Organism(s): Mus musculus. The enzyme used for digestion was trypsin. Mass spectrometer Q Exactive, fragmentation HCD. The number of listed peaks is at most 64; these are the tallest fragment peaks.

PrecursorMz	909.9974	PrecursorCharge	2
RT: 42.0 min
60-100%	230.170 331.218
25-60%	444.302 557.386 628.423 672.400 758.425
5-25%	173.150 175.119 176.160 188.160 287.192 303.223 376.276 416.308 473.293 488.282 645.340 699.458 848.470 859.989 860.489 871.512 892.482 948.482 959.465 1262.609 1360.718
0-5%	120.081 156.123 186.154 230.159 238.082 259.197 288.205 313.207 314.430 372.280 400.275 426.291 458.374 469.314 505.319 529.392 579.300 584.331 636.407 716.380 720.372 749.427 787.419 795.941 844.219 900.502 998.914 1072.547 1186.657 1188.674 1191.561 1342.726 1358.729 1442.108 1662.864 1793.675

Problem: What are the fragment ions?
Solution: 230.170 [whole tag] | 303.223 [a1] | 331.218 [b1] | 376.276 [y1] | 416.308 [a2] | 426.291 [b2-H2O] | 444.302 [b2] | 529.392 [a3] | 557.386 [b3] | 628.423 [b4] | 699.458 [b5] | 720.372 [y5] | 871.512 [b7] | 948.482 [y6] | 1191.561 [y9] | 1262.609 [y10]

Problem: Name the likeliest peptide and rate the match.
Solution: [TMT6plex]-TLLAAGDK[Succinyl]DGDGK[TMT6plex]
ID confidence: probable, 90%
Competing matches: -

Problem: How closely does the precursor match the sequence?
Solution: Calculated m/z: 909.9961; error: +1.4 ppm.

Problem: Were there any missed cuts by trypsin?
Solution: No site was missed.

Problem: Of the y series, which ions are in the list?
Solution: y1, y5, y6, y9 and y10.